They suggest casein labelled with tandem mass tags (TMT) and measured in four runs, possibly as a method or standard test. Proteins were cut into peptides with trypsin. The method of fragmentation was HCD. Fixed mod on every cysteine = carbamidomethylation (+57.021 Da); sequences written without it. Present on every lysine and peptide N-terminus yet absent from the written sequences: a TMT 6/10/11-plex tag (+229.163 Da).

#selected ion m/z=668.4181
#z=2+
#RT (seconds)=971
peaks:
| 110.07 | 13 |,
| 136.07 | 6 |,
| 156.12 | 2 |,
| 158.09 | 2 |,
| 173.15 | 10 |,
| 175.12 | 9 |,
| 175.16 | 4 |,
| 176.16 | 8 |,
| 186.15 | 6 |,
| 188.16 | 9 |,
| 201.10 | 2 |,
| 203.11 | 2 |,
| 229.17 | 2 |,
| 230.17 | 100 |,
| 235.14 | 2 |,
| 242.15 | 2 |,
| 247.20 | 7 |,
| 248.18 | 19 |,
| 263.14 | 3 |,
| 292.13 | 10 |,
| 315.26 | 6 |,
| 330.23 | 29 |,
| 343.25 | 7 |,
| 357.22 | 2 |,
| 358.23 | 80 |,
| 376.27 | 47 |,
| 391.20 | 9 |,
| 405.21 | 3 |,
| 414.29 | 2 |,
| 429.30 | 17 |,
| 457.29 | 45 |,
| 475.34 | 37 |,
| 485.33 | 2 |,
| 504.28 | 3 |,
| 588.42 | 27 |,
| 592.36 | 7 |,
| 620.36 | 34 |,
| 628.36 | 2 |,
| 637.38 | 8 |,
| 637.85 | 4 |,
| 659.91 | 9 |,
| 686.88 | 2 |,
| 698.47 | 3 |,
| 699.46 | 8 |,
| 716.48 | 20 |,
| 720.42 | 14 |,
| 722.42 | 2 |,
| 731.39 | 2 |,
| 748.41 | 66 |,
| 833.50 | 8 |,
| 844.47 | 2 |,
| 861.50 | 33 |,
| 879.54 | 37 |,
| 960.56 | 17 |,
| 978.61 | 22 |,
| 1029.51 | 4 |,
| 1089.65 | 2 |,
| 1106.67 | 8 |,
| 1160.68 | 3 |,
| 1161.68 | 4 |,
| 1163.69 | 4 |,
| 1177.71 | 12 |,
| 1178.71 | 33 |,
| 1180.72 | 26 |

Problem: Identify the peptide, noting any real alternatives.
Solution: QVYQIVK
Certainty: 90%

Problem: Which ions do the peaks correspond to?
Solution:
m/z 136.07: Imm-Y
m/z 230.17: tag ion
m/z 235.14: VY-CO internal
m/z 242.15: QI internal
m/z 263.14: VY internal
m/z 292.13: YQ internal
m/z 330.23: a1
m/z 358.23: b1
m/z 376.27: y1
m/z 391.20: VYQ internal
m/z 405.21: YQI internal
m/z 429.30: a2
m/z 457.29: b2
m/z 475.34: y2
m/z 504.28: VYQI internal
m/z 588.42: y3
m/z 592.36: a3
m/z 620.36: b3
m/z 659.91: parent-NH3^2+
m/z 698.47: y4-H2O
m/z 699.46: y4-NH3
m/z 716.48: y4
m/z 720.42: a4
m/z 731.39: b4-NH3
m/z 748.41: b4
m/z 833.50: a5
m/z 844.47: b5-NH3
m/z 861.50: b5
m/z 879.54: y5
m/z 960.56: b6
m/z 978.61: y6

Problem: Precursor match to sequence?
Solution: Error in ppm: -8.3 (calculated m/z 668.4237).

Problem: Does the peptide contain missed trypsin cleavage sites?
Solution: The peptide contains none.

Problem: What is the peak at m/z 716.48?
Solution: m/z 716.48, ion y4, the last 4 residues (QIVK), charge 1+.

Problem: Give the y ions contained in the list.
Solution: y1, y2, y3, y4, y5 and y6.